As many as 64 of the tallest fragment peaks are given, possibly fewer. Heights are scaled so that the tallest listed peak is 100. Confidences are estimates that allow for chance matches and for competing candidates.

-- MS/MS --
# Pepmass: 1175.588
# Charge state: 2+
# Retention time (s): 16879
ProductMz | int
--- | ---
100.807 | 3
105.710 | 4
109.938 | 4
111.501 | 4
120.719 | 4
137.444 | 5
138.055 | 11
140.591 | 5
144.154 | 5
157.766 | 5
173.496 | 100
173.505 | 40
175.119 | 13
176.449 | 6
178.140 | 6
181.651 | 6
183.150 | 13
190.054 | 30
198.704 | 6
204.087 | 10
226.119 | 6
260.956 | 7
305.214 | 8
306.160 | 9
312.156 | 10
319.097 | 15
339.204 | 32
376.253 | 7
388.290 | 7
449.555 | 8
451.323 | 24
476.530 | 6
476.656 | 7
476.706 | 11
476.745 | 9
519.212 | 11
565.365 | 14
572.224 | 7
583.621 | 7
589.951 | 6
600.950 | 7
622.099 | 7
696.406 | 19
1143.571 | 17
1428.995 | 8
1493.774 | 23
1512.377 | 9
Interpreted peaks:
190.054	b1+
305.214	intact tag
319.097	b2+
339.204	internal PLQ
451.323	y1+
519.212	b4+
565.365	y2+
696.406	y3+
1493.774	y10+
Suggested sequence: (ac)-M(ox)ELSPLQPVNENMLMNK(tmtpro) (prob. 0.90)
Molecular formula: C94[13C]7H169N23[15N]2O32S3; Share of listed intensity explained: 30%; From protein: DNA topoisomerase 2-alpha (Top2a, Q01320); Organism: Mus musculus; Order not shown by the fragments: L3-S4, P5-Q7, P8-L14

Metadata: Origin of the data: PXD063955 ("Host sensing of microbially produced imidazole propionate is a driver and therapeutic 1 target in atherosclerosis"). Origin (species): Mus musculus. The protein sample was treated with trypsin for digestion. MS instrument: Orbitrap Fusion | fragmentation: HCD.